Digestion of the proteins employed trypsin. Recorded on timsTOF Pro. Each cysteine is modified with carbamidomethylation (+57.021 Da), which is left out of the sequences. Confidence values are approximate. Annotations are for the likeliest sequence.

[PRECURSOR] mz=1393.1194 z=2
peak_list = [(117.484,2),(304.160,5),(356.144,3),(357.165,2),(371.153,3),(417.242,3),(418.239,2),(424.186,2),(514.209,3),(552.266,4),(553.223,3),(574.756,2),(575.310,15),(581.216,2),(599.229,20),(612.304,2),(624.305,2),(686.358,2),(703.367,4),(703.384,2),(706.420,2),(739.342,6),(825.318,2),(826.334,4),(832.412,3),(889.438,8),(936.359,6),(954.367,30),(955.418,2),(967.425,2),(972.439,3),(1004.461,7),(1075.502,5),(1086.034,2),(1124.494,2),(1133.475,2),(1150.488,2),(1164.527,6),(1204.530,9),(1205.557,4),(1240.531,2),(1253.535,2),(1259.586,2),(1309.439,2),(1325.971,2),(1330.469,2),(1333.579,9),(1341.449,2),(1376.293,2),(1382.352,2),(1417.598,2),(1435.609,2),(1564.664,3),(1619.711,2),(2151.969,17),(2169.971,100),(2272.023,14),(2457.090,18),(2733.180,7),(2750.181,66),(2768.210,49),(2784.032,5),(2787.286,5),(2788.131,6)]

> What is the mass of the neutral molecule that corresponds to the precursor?
2784.224 Da = 2 × (m/z − 1.00728).

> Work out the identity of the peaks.
y2	304.160
PEE internal	356.144
y3	417.242
PEEPV internal	552.266
y5	575.310
b6-NH3	599.229
y6-NH3	686.358
y6	703.367
b8-NH3	825.318
y7	832.412
y8	889.438
b9-NH3	954.367
y18^2+	972.439
y9	1004.461
y10	1075.502
b11-NH3	1150.488
y22^2+	1164.527
y11	1204.530
y12	1333.579
b14-NH3	1435.609
b15-NH3	1564.664
y20-H2O	2151.969
y20	2169.971
y23	2457.090

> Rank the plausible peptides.
  QAEEGTPEEPVADVEEADGEQGTLER 99%

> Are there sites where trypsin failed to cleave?
It has none.

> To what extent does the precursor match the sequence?
Theory gives m/z 1393.1178; the error is then +1.2 ppm.

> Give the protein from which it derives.
Apolipoprotein C-II (LOC106605686, A0A1S3RXS9, Salmo salar), residues 95 to 120 (other genes whose proteins hold it: 1).

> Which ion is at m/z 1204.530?
The ion observed at m/z 1204.530 is y11. It represents the last 11 residues (EADGEQGTLER), charge 1+.